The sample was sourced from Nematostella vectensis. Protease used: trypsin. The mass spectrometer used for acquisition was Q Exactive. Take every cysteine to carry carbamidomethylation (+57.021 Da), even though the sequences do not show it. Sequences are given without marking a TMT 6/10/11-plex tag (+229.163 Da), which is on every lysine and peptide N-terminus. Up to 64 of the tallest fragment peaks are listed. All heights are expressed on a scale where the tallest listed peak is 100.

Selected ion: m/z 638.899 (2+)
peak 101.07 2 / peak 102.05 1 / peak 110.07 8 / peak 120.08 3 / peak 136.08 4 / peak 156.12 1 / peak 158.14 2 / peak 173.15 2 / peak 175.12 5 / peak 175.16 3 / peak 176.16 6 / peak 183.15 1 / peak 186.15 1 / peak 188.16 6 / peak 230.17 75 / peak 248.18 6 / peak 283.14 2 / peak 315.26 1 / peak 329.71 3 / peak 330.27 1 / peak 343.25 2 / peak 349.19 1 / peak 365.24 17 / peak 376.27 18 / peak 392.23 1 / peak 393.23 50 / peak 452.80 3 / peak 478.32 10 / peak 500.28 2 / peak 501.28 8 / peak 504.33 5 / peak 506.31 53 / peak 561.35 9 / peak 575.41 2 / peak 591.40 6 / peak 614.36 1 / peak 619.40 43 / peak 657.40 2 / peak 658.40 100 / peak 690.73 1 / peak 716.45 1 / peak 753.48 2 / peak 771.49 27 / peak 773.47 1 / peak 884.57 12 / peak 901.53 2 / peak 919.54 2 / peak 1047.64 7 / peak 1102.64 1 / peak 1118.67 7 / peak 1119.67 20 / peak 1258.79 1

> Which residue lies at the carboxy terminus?
That is lysine (K).

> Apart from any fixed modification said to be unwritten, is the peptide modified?
No.

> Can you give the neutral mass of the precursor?
Mass (neutral) 1275.783 Da, computed as (m/z − 1.00728) × 2.

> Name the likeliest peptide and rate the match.
YILPGQK (high, 90%)

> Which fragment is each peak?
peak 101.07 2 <imm. Q> / peak 102.05 1 <?> / peak 110.07 8 <?> / peak 120.08 3 <?> / peak 136.08 4 <imm. Y> / peak 156.12 1 <?> / peak 158.14 2 <?> / peak 173.15 2 <?> / peak 175.12 5 <?> / peak 175.16 3 <?> / peak 176.16 6 <?> / peak 183.15 1 <?> / peak 186.15 1 <?> / peak 188.16 6 <?> / peak 230.17 75 <tag ion> / peak 248.18 6 <?> / peak 283.14 2 <PGQ internal> / peak 315.26 1 <?> / peak 329.71 3 <y4²⁺> / peak 330.27 1 <?> / peak 343.25 2 <?> / peak 349.19 1 <?> / peak 365.24 17 <a1> / peak 376.27 18 <y1> / peak 392.23 1 <?> / peak 393.23 50 <b1> / peak 452.80 3 <?> / peak 478.32 10 <a2> / peak 500.28 2 <?> / peak 501.28 8 <?> / peak 504.33 5 <y2> / peak 506.31 53 <b2> / peak 561.35 9 <y3> / peak 575.41 2 <?> / peak 591.40 6 <a3> / peak 614.36 1 <?> / peak 619.40 43 <b3> / peak 657.40 2 <?> / peak 658.40 100 <y4> / peak 690.73 1 <?> / peak 716.45 1 <b4> / peak 753.48 2 <?> / peak 771.49 27 <y5> / peak 773.47 1 <b5> / peak 884.57 12 <y6> / peak 901.53 2 <b6> / peak 919.54 2 <?> / peak 1047.64 7 <?> / peak 1102.64 1 <?> / peak 1118.67 7 <?> / peak 1119.67 20 <?> / peak 1258.79 1 <?>

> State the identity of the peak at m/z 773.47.
The annotation at m/z 773.47 is b5, which stands for the first 5 residues (YILPG), charge 1+.

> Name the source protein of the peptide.
DUF885 domain-containing protein (NEMVEDRAFT_v1g219291, A7SY04), residues 767 to 773.

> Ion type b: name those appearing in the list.
b1, b2, b3, b4, b5 and b6.